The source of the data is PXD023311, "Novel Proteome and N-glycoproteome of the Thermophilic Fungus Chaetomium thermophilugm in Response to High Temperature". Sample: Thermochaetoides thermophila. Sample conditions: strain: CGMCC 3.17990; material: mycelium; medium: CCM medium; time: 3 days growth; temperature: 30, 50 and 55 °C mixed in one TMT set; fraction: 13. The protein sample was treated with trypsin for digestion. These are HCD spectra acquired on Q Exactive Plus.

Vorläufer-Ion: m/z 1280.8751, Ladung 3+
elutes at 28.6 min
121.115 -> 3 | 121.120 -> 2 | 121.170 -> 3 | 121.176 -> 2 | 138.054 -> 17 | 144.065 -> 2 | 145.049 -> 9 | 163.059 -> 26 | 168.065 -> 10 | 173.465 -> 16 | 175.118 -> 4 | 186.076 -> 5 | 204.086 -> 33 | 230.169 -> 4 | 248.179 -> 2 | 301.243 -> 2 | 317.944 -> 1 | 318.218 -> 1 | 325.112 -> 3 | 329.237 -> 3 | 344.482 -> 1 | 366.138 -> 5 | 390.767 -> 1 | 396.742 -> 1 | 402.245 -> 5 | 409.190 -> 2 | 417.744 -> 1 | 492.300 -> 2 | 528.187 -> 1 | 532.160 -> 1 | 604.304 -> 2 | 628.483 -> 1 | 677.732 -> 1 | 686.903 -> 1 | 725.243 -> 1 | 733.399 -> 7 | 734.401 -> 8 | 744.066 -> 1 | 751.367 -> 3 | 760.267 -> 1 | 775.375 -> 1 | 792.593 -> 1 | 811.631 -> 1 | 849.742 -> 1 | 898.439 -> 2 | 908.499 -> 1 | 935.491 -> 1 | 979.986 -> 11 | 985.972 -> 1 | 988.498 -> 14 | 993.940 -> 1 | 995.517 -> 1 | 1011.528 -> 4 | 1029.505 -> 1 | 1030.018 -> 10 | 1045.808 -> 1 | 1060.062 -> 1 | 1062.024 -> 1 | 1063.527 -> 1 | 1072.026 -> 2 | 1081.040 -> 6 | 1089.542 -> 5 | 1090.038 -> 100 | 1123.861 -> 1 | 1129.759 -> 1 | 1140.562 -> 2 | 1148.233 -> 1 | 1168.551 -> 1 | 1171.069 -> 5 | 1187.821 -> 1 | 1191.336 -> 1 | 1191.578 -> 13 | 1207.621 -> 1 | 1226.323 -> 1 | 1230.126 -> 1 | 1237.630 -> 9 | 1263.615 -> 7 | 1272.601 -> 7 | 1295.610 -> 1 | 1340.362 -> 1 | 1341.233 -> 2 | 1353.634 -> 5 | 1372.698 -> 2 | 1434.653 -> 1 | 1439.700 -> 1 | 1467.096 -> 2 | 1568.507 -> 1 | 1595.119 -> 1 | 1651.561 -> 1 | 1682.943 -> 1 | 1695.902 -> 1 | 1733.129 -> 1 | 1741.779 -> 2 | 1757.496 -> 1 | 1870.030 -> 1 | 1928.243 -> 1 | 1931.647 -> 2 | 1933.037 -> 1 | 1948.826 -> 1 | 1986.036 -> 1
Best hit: [+229.1629]-VYN[+1864.6342]ETELFFSDNLR (prob. 0.90)
Calculated monoisotopic mass: 3839.6232 Da
Cleavages seen: 9 of 13
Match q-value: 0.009
Protein: Hydrolase-like protein (CTHT_0049390, G0SB94)
Position in protein: 81-94
Precursor neutral mass: 3839.603 Da
Stretches of unproven order: N3-T5, S10-D11, N12-L13
Fragment matches: 138.054 (oxonium HexNAc fragment), 144.065 (oxonium HexNAc fragment), 168.065 (oxonium HexNAc-2H2O), 175.118 (y1+), 186.076 (oxonium HexNAc-H2O), 204.086 (oxonium HexNAc), 230.169 (tag ion), 301.243 (a1+), 329.237 (b1+), 366.138 (oxonium HexHexNAc), 402.245 (y3+), 492.300 (b2+), 528.187 (oxonium Hex2HexNAc), 604.304 (y5+), 751.367 (y6+), 898.439 (y7+), 988.498 (Y0++), 1011.528 (y8+), 1090.038 (Y1++), 1140.562 (y9+), 1191.578 (Y2++), 1207.621 (b8-H2O+), 1272.601 (Y3++), 1353.634 (y11-NH3+), 1372.698 (b9+), 1434.653 (Y5++)